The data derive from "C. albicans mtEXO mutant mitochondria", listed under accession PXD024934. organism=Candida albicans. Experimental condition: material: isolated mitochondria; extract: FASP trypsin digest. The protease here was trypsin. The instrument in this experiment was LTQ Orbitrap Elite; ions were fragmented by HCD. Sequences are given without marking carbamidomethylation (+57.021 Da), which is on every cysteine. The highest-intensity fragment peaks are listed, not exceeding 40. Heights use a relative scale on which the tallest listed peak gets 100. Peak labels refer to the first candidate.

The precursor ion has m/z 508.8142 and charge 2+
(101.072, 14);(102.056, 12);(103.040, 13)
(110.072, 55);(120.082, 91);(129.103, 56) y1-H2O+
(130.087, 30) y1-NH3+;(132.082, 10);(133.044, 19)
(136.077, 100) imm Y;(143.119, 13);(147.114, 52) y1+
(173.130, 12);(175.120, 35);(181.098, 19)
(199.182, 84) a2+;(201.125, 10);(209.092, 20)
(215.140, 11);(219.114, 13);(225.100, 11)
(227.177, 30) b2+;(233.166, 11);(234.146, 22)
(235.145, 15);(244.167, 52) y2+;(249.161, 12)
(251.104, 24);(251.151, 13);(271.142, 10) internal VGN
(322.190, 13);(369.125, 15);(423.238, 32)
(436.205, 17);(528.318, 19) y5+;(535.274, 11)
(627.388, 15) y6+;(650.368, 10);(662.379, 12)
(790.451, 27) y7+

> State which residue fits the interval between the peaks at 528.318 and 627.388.
Between the peaks lies a gap of 99.070, matching valine (V), for which the residue mass is 99.068.

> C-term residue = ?
K = lysine.

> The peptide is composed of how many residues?
It contains 9 residues.

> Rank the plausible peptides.
  ILYVGNLPK | 99%

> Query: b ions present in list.
b2.